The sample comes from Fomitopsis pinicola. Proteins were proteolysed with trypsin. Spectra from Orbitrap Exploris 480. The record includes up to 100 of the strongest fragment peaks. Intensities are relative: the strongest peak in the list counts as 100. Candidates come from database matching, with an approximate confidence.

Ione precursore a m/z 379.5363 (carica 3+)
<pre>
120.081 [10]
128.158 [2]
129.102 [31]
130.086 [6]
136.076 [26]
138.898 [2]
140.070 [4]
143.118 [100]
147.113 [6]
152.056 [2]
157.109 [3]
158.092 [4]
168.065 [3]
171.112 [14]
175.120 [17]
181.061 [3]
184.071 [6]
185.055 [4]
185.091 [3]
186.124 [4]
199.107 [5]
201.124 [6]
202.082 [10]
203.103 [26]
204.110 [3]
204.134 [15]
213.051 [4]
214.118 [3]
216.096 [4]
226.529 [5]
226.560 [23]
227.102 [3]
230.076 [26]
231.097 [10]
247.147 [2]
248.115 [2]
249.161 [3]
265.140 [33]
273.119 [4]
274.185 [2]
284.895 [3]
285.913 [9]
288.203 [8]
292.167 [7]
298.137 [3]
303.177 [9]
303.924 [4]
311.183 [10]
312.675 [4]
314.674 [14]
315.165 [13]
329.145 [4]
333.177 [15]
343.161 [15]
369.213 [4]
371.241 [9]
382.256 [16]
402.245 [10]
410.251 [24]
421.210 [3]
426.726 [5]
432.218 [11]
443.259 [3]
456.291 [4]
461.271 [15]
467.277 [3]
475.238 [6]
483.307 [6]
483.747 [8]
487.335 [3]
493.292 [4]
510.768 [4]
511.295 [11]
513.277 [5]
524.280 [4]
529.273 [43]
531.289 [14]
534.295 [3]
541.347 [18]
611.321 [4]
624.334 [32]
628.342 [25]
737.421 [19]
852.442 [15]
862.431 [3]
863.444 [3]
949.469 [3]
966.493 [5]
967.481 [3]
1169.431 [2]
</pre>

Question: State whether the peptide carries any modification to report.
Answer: No modification to report.

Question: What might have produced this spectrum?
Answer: AVNDLYKEGK (99%)

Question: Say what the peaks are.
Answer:
129.102,y1-H2O
130.086,y1-NH3
136.076,Imm-Y
143.118,a2
147.113,y1
171.112,b2
186.124,y2-H2O
204.134,y2
312.675,y5++
315.165,y3-H2O
329.145,int(VND)
333.177,y3
343.161,int(NDL)
369.213,y6++
421.210,int(YKE)
426.726,y7++
443.259,y4-H2O
461.271,y4
475.238,y8-NH3++
483.747,y8++
524.280,y9-H2O++
534.295,int(LYKE)
624.334,y5
737.421,y6
852.442,y7
949.469,y8-NH3
966.493,y8

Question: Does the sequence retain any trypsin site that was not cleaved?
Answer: 1 in total, after K7.

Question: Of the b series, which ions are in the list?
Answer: b2.

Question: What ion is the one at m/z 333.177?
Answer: The ion y3 gives the peak at m/z 333.177; it corresponds to the last 3 residues (EGK), charge 1+.